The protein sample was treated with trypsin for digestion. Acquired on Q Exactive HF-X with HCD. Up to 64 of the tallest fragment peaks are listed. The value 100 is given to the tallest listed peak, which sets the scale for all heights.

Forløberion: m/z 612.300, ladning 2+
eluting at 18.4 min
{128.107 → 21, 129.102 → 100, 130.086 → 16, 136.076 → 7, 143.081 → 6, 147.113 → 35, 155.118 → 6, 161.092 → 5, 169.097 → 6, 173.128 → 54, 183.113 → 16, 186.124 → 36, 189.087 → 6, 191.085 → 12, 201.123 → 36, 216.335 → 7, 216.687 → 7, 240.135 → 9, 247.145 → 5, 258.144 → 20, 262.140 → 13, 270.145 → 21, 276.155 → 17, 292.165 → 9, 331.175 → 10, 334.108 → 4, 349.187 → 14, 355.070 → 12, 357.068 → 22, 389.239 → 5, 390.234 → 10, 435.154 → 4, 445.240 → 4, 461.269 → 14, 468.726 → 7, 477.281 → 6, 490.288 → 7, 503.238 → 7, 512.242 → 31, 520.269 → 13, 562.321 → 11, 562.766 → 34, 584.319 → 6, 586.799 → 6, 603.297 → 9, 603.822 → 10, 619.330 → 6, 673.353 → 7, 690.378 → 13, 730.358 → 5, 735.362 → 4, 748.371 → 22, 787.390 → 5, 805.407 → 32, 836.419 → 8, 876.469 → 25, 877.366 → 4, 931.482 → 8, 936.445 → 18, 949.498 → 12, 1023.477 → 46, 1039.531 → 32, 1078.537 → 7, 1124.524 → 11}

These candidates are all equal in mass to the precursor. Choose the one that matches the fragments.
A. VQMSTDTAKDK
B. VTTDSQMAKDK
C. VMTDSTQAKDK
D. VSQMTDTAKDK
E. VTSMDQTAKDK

Choice E (VTSMDQTAKDK).

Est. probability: 99%
Explained peaks: 147.113: y1; 262.140: y2; 390.234: y3; 461.269: y4; 562.321: y5; 690.378: y6; 805.407: y7; 936.445: y8; 468.726: y8++; 1023.477: y9; 512.242: y9++; 1124.524: y10; 562.766: y10++; 201.123: b2; 129.102: y1-H2O; 130.086: y1-NH3; 673.353: y6-NH3; 787.390: y7-H2O; 503.238: y9-H2O++; 183.113: b2-H2O; 270.145: b3-H2O; 173.128: a2; 603.297: p-H2O++; 161.092: int. TS-CO; 189.087: int. TS; 334.108: int. SMD; 435.154: int. TSMD
Apparently also in the isolation window: GKYKEETIEK/2 at m/z 612.83, with 186.124: b2; 276.155: y2; 349.187: b3; 389.239: y3; 477.281: b4; 490.288: y4; 619.330: y5; 735.362: b6; 748.371: y6; 836.419: b7; 876.469: y7; 949.498: b8; 1039.531: y8; 1078.537: b9